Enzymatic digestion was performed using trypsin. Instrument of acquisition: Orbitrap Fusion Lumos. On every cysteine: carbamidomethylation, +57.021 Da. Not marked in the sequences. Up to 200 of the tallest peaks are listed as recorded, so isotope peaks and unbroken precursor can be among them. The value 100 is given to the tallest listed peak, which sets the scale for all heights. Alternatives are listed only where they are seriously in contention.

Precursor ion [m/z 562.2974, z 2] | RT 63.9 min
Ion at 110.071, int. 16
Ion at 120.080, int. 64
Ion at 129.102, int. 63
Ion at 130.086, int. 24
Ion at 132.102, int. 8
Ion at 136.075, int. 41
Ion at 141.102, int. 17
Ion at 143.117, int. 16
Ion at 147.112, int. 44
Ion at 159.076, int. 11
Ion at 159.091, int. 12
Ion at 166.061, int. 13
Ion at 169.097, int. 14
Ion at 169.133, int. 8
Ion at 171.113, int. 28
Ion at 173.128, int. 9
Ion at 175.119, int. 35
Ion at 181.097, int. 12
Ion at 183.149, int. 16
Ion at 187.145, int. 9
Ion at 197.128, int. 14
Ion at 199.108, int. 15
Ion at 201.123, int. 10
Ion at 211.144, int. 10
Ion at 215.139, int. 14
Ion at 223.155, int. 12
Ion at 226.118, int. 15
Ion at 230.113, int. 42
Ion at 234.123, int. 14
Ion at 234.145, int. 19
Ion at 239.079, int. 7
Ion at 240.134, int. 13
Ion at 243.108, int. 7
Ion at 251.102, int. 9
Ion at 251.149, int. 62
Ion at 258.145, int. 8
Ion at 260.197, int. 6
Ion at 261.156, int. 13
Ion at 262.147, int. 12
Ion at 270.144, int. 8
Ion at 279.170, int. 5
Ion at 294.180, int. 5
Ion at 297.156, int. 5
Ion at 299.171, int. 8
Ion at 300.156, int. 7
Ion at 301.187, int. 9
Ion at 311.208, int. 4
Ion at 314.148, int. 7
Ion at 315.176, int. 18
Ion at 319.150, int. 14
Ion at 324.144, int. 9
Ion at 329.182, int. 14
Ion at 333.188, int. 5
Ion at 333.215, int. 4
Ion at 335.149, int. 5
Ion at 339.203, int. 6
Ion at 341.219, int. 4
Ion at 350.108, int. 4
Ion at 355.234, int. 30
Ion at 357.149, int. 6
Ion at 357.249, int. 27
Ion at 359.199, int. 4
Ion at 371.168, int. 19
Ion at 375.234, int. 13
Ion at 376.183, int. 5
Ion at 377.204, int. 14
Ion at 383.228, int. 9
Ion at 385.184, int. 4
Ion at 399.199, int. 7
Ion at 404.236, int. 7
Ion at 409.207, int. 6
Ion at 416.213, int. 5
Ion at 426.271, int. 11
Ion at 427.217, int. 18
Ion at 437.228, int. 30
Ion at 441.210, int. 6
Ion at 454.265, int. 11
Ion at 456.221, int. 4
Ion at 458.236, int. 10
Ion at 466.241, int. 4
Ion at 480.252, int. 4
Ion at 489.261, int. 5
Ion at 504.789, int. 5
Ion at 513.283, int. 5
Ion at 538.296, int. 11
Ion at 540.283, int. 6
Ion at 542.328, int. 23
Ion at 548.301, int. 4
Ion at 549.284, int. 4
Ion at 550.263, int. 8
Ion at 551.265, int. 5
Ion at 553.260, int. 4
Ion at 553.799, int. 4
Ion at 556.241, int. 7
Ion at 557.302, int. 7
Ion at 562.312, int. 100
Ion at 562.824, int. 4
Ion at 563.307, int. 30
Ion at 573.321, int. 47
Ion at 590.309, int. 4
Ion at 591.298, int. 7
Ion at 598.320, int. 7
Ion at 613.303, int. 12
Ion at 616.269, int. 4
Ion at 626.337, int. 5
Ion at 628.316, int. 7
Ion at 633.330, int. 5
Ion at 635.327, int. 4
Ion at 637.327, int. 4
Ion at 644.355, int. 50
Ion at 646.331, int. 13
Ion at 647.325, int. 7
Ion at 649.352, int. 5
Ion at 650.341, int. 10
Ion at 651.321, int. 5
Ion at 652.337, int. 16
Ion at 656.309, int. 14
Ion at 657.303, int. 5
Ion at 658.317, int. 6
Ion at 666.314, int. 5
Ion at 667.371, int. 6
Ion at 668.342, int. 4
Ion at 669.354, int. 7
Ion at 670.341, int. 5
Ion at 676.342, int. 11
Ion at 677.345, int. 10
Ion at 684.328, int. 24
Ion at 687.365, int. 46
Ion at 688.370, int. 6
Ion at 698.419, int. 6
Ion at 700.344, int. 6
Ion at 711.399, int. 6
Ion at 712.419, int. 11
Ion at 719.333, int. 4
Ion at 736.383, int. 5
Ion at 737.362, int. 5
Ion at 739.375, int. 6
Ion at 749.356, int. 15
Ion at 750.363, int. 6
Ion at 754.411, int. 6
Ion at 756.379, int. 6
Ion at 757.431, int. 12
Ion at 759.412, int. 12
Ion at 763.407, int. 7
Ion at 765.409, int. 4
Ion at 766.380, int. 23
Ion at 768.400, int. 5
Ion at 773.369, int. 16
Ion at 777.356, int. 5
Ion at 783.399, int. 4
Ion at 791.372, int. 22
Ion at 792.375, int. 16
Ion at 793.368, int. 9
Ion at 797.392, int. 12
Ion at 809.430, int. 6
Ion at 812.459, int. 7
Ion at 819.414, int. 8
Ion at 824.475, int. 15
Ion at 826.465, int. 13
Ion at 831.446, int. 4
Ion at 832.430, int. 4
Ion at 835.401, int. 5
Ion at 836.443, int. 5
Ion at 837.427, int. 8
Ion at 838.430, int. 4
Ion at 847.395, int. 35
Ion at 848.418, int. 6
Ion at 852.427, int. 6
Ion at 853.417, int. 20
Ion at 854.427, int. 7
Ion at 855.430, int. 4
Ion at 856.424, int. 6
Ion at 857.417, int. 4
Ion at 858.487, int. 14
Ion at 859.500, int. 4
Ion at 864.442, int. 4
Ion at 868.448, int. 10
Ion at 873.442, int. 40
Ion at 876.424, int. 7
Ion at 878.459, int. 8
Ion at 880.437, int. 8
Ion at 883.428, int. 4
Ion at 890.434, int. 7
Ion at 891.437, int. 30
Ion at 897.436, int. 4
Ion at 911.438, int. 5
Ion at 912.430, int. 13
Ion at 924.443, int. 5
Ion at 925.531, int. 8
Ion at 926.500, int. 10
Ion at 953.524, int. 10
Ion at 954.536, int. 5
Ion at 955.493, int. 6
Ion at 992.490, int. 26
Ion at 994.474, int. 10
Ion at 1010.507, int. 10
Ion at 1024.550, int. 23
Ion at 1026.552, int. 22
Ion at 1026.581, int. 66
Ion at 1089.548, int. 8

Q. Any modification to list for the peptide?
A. No, none to report.

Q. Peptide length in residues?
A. The peptide has 9 residues.

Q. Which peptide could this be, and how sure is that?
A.
1. LHWPTLDNK	0.95

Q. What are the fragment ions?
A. 147.112 -> y1 | 261.156 -> y2 | 376.183 -> y3 | 489.261 -> y4 | 590.309 -> y5 | 687.365 -> y6 | 873.442 -> y7 | 1010.507 -> y8 | 251.149 -> b2 | 437.228 -> b3 | 635.327 -> b5 | 129.102 -> y1-H2O | 130.086 -> y1-NH3 | 669.354 -> y6-H2O | 670.341 -> y6-NH3 | 856.424 -> y7-NH3 | 992.490 -> y8-H2O | 223.155 -> a2 | 110.071 -> H immonium | 159.091 -> W immonium | 688.370 -> y6 iso1

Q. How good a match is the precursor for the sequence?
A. The m/z should be 562.2984 in theory, so the error is -1.7 ppm.

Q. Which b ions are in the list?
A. b2, b3 and b5.